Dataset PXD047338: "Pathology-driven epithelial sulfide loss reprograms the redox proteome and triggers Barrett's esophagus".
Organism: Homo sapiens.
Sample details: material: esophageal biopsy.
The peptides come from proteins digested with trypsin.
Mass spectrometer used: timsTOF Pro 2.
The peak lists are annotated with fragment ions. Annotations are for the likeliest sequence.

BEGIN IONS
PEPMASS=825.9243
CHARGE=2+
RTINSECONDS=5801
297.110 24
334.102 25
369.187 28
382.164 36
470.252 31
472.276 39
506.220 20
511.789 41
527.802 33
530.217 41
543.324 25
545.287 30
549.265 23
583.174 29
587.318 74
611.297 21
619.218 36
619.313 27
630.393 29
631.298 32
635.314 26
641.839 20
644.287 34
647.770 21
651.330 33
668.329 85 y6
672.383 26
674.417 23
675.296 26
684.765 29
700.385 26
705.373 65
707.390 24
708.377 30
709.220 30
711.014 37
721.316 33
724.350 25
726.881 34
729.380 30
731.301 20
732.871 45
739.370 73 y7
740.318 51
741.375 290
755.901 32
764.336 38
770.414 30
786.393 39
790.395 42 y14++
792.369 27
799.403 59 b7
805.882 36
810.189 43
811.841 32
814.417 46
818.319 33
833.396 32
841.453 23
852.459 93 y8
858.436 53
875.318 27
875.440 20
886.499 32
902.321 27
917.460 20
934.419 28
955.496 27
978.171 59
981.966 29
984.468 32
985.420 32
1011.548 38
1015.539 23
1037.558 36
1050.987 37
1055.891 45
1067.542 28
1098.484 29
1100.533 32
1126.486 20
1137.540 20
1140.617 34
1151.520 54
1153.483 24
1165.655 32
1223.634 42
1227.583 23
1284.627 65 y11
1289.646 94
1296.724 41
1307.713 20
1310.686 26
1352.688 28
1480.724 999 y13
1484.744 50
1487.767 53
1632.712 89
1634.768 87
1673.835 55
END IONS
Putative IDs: {"AVPVW[+31.9898]DVLASGYVSR": 0.25}
Neutral mass: 1649.834 Da